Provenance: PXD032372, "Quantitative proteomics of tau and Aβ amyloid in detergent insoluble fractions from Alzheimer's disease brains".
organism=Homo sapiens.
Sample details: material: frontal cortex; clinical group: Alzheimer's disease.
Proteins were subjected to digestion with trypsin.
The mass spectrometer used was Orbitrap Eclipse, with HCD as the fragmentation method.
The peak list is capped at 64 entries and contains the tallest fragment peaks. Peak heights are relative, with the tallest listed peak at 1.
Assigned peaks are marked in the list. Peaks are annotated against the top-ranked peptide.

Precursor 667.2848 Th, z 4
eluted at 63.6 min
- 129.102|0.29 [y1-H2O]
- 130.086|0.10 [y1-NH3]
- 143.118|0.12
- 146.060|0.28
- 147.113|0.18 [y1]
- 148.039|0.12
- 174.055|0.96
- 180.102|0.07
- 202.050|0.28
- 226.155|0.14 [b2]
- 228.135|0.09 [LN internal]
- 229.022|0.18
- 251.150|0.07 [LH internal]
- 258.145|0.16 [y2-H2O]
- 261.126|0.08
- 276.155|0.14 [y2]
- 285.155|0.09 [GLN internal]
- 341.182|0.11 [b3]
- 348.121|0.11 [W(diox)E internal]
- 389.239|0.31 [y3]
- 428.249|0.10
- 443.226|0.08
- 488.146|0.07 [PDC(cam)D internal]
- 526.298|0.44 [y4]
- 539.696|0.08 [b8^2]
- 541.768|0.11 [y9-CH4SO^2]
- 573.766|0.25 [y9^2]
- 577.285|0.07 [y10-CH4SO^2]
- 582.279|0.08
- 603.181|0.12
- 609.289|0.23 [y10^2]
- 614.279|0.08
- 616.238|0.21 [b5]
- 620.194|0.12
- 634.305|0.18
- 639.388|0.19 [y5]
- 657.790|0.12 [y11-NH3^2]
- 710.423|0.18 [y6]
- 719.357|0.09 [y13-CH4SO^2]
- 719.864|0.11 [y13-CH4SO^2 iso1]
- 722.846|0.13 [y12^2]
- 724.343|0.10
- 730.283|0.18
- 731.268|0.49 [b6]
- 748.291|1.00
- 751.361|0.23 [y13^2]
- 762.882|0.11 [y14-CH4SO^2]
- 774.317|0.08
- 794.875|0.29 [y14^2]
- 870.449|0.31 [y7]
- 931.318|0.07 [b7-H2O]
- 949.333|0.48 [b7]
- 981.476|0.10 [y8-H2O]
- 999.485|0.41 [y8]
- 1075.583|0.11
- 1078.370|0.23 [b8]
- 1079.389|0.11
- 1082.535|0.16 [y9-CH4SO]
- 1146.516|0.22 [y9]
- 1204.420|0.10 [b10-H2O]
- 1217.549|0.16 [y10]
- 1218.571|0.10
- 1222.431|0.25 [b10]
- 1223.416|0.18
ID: KPDC(cam)DDW(diox)ESGLNAM(ox)EC(cam)ALHLEK (confidence 90%)
Elemental formula: C109H168N30O42S3; Theoretical neutral mass: 2665.1095 Da; Share of listed intensity explained: 62%; Bonds covered: 18 of 21; Source protein: Ferritin heavy chain (FTH1, P02794); Residues: 88-109; Precursor neutral mass: 2665.110 Da